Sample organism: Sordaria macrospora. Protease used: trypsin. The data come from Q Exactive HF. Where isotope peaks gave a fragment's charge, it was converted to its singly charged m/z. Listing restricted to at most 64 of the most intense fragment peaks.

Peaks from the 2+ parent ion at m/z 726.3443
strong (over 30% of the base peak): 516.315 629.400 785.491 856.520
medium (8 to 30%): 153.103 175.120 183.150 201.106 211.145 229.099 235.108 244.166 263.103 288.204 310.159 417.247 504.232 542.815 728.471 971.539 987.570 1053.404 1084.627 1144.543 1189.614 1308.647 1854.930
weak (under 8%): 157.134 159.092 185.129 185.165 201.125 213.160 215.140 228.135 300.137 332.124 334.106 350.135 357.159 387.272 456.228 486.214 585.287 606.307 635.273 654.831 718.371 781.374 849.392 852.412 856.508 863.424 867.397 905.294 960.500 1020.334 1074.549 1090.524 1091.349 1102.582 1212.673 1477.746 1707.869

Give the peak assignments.
y1 +R 175.120, y2 +I 288.204, y3 +V 387.272, y7 856.508, y8 +D 971.539, y9 +M 1102.582, y10 +S 1189.614, b2 +DF 263.103, b3 +S 350.135, b3-H2O 332.124, a2 235.108

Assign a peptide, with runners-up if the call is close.
DFSMDPQMIVIR, probability 90%

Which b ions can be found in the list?
b2 and b3.

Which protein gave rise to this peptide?
Eukaryotic translation initiation factor 2 subunit gamma (SMACR_00630, A0A8S8ZV65), residues 291 to 302.

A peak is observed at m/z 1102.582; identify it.
The signal at m/z 1102.582 is annotated y9: the last 9 residues (MDPQMIVIR), charge 1+.